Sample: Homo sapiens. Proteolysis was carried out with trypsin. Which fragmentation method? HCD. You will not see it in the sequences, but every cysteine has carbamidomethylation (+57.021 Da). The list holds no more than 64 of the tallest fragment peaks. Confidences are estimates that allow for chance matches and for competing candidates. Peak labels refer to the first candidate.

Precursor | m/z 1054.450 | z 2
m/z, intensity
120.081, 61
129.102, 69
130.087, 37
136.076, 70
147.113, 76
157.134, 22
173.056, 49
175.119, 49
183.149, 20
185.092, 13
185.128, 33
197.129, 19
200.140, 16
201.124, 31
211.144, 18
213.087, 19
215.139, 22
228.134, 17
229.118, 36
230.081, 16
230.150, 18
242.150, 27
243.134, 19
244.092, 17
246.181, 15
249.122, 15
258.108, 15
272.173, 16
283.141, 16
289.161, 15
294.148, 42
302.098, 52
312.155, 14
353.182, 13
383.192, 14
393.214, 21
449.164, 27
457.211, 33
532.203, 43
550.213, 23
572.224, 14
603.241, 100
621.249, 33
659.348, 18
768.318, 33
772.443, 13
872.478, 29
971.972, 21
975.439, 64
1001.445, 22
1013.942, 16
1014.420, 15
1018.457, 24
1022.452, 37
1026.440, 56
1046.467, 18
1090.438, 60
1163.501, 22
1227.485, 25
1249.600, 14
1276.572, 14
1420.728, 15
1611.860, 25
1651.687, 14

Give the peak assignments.
b5-18 = 603.241; y1 = 147.113; Imm-Y = 136.076; y1-18 = 129.102; Imm-F = 120.081; y8 = 1090.438; y8-64 = 1026.440; b2 = 302.098; b1 = 173.056; b4-18 = 532.203; y2 = 294.148; precursor-64(2+) = 1022.452; y1-17 = 130.087; b5 = 621.249; y3 = 457.211; b6 = 768.318; b3 = 449.164; y9 = 1227.485; b8 = 1018.457; b4 = 550.213; y9-64 = 1163.501; y3-64 = 393.214; y2-64 = 230.150; internal FT = 249.122; b13 = 1651.687

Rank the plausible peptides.
1. [Carbamyl]-EEFTAFLHPEEYDYM[Oxidation]K	90%

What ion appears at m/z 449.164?
m/z 449.164 corresponds to b3, i.e. the first 3 residues (EEF), charge 1+.

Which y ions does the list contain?
y1, y2, y3, y8 and y9.

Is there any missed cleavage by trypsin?
No, none.

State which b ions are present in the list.
b1, b2, b3, b4, b5, b6, b8 and b13.